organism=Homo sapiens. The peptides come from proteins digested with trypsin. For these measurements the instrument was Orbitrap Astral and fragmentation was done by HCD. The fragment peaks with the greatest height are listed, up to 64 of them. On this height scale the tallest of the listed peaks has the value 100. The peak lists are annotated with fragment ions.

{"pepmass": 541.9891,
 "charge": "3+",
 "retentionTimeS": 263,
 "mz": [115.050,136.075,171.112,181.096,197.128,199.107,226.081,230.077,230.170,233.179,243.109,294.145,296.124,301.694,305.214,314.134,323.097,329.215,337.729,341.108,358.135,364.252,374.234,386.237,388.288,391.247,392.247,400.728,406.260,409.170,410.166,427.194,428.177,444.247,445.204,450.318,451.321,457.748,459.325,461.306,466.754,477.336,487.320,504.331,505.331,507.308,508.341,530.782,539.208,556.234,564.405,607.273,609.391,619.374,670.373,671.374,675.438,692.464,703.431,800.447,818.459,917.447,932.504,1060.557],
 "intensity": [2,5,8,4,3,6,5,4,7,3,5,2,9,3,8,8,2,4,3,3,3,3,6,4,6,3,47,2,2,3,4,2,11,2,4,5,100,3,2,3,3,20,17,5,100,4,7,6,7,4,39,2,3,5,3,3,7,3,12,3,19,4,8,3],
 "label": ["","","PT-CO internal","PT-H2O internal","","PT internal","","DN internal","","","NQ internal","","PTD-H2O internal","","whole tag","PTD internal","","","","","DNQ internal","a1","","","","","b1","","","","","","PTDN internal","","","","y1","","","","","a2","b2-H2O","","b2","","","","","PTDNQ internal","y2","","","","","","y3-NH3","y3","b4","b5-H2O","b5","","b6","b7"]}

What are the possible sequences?
(+304.21)-SIPTDNQIK(+304.21) - confident, 99%

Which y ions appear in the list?
y1, y2 and y3.